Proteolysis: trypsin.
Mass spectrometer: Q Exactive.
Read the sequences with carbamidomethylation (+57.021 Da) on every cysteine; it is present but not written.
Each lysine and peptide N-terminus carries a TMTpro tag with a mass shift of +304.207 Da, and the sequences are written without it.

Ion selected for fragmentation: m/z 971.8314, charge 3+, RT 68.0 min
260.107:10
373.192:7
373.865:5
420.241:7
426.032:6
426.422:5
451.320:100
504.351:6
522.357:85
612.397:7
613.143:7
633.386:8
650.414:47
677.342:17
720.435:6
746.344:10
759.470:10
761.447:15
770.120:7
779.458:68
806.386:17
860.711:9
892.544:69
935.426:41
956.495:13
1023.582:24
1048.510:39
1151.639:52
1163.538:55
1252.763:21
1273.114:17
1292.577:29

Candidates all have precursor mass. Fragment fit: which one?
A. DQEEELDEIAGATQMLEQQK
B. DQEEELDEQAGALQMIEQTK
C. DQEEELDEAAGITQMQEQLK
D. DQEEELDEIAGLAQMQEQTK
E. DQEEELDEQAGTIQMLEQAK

Candidate E: DQEEELDEQAGTIQMLEQAK.

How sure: 0.99
Ions assigned: 451.320 = y1 +K; 522.357 = y2 +A; 650.414 = y3 +Q; 779.458 = y4 +E; 892.544 = y5 +L; 1023.582 = y6 +M; 1151.639 = y7 +Q; 420.241 = b1 +D; 677.342 = b3 +QE; 806.386 = b4 +E; 935.426 = b5 +E; 1048.510 = b6 +L; 1163.538 = b7 +D; 1292.577 = b8 +E; 633.386 = y3-NH3; 761.447 = y4-H2O; 260.107 = internal QM; 373.192 = internal IQM